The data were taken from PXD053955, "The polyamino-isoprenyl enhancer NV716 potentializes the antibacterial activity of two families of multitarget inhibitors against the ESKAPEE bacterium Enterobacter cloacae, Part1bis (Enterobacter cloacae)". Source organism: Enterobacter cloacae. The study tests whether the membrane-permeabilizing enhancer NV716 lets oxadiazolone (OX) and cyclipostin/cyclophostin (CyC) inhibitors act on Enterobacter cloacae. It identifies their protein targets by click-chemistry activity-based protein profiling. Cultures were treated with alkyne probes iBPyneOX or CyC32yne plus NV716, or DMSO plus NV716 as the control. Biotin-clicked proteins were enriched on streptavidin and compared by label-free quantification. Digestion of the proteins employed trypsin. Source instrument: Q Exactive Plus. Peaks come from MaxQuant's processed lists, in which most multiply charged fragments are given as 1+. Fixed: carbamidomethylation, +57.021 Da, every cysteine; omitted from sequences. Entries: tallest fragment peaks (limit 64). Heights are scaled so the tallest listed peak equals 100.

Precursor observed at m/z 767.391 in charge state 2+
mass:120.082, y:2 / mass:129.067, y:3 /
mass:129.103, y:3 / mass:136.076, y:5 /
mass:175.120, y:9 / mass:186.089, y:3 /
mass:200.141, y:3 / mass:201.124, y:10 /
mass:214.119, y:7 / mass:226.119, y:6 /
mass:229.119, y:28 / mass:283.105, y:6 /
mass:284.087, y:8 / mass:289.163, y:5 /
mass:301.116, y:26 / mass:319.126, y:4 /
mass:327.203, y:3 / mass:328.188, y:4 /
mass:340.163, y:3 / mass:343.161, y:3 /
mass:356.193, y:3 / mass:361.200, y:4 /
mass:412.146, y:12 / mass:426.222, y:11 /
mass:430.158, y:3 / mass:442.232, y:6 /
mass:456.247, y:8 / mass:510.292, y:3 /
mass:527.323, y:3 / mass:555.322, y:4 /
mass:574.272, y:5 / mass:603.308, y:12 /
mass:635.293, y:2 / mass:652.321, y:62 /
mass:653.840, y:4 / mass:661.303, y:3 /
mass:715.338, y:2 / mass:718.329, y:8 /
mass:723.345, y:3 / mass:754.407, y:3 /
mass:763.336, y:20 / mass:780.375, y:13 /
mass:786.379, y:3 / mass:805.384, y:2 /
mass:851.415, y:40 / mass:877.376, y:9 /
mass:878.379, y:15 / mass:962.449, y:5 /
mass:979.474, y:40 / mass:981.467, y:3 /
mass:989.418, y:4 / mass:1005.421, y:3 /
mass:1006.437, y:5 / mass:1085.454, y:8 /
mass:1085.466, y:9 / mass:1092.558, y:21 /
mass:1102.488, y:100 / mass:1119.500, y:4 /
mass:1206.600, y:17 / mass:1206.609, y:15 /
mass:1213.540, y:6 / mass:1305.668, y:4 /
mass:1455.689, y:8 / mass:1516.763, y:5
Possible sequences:
1. VEVNLQAQPEHNR - very high, 99%
PTMs: none
Elemental formula: C64H104N22O22
Calculated monoisotopic mass: 1532.7696 Da
Bond coverage: 10 of 12
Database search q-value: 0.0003
Protein's organism: Enterobacter cloacae
Precursor neutral mass: 1532.767 Da
Residues the ladder does not order: V1-E2, P9-E10
Peak annotations: 175.12 -> y1, 201.12 -> a2, 214.12 -> internal VN, 226.12 -> internal QP, 229.12 -> b2, 289.16 -> y2, 327.20 -> internal VNL, 328.19 -> b3, 343.16 -> internal EVN, 356.19 -> internal NLQ, 426.22 -> y3, 442.23 -> b4, 456.25 -> internal EVNL, 635.29 -> y5-NH3, 652.32 -> y5, 754.41 -> b7, 780.38 -> y6, 851.42 -> y7, 962.45 -> y8-NH3, 979.47 -> y8, 1092.56 -> y9, 1206.60 -> y10, 1305.67 -> y11